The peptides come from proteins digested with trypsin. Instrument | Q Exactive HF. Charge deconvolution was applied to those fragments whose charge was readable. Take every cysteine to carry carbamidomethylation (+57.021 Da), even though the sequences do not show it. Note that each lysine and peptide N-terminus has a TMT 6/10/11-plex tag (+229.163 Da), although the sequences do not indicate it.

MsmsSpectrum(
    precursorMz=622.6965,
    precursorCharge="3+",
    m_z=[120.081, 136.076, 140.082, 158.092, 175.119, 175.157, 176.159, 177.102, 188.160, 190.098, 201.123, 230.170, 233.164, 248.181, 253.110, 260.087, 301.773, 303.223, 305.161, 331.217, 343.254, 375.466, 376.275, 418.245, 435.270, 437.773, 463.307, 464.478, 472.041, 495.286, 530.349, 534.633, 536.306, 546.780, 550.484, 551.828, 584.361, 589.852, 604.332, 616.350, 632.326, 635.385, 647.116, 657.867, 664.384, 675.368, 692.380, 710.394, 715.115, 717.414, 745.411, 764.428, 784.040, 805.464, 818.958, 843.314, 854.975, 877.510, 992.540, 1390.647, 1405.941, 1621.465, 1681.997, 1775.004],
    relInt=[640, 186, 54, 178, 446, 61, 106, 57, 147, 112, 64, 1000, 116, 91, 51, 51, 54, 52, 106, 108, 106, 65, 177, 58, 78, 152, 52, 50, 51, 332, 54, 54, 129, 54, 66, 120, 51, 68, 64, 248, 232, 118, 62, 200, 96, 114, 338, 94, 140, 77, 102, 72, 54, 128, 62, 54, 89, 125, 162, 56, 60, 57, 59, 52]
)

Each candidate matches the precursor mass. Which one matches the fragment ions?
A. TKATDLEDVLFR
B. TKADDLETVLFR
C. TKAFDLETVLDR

Answer: B

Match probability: 99%
Explained peaks:
Imm-F: 120.08
y1-NH3: 158.09
y1: 175.12
tag ion: 230.17
a1: 303.22
y2-NH3: 305.16
b1: 331.22
y3-NH3: 418.25
y3: 435.27
b4²⁺: 437.77
b5²⁺: 495.29
b6²⁺: 551.83
b7²⁺: 616.35
y5: 635.39
b8-H2O²⁺: 657.87
y6: 764.43
y7: 877.51
y8: 992.54